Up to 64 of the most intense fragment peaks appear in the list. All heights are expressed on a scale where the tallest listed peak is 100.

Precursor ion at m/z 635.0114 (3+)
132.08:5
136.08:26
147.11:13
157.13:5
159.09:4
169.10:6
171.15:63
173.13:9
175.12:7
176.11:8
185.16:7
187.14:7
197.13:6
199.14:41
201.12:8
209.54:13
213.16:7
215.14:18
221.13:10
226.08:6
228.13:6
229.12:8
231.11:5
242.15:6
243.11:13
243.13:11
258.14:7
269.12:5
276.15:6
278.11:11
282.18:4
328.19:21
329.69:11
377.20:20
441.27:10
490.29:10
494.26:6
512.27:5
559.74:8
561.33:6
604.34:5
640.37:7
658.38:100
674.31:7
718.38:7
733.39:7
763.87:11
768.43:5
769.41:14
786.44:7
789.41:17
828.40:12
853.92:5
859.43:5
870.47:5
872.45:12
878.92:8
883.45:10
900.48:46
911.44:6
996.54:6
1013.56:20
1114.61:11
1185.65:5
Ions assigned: 136.08 is immonium Y | 147.11 is y1 | 169.10 is int. PA | 171.15 is a2 | 187.14 is int. TI-CO | 197.13 is int. TI-H2O | 199.14 is b2 | 201.12 is int. VE-CO | 215.14 is int. TI | 228.13 is int. IN | 229.12 is int. VE | 243.11 is int. NQ | 243.13 is int. EL | 258.14 is y2-H2O | 276.15 is y2 | 278.11 is int. YN | 282.18 is int. PAL | 328.19 is b3 | 329.69 is y6²⁺ | 377.20 is y3 | 441.27 is b4 | 490.29 is y4 | 512.27 is int. PALTE | 561.33 is y5 | 604.34 is b5 | 640.37 is y6-H2O | 658.38 is y6 | 718.38 is b6 | 768.43 is y7-H2O | 769.41 is y7-NH3 | 786.44 is y7 | 789.41 is b7 | 872.45 is b8-H2O | 883.45 is y8-NH3 | 900.48 is y8 | 996.54 is y9-NH3 | 1013.56 is y9 | 1114.61 is y10 | 1185.65 is y11
Assignment: VVELYNATINQPALTEK [99%]
Modified residues: none; Calculated monoisotopic mass: 1902.0098 Da; Bond coverage: 15 of 16; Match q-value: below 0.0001

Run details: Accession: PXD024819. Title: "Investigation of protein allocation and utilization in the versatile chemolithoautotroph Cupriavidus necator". Taxon: Cupriavidus necator H16. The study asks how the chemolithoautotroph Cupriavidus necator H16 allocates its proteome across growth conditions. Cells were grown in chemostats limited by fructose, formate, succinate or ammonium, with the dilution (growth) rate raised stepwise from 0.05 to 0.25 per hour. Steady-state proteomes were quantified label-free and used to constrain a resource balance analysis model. Sample conditions: strain: H16 (DSM 428); genome: GCA_000009285.2; material: whole cells; setting: chemostat steady state; medium: minimal medium, ammonium limitation (fructose carbon source); dilution rate: 0.20 per hour. Digestion protease: trypsin. Fragmentation was carried out by HCD, with Q Exactive HF as the instrument.